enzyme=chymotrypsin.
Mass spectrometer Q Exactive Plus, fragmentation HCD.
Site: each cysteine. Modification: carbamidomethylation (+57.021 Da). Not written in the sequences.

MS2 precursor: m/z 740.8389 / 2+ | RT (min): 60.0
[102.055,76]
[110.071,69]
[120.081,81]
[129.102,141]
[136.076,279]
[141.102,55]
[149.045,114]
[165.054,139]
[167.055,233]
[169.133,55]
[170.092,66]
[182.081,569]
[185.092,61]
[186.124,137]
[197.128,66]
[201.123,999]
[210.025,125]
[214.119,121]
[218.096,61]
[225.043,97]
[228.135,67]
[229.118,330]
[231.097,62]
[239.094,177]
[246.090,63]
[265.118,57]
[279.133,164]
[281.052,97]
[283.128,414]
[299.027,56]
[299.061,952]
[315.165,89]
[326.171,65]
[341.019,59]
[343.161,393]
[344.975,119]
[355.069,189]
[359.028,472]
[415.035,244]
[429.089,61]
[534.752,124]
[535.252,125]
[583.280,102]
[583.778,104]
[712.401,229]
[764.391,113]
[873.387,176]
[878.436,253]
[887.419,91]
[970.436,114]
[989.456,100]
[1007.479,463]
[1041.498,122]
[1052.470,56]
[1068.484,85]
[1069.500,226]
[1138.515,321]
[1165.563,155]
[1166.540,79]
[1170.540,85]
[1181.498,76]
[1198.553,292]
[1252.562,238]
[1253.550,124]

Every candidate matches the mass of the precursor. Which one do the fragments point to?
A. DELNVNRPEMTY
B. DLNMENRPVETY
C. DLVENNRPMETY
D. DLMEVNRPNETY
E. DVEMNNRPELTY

DLNMENRPVETY, option B. b and y ions that find a matching peak: 3 for A, 14 for B, 7 for C, 7 for D and 3 for E.

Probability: 99%
Marked peaks: 182.081 y1 +Y, 283.128 y2 +T, 764.391 y6, 878.436 y7 +N, 1007.479 y8 +E, 1138.515 y9 +M, 1252.562 y10 +N, 229.118 b2 +DL, 343.161 b3 +N, 873.387 b7, 970.436 b8 +P, 1069.500 b9 +V, 535.252 b9²⁺, 1198.553 b10 +E, 265.118 y2-H2O, 201.123 a2, 315.165 a3, 169.133 int PV-CO, 197.128 int PV, 218.096 int NM-CO, 228.135 int LN, 231.097 int ET, 246.090 int NM, 326.171 int PVE, 102.055 immonium E, 136.076 immonium Y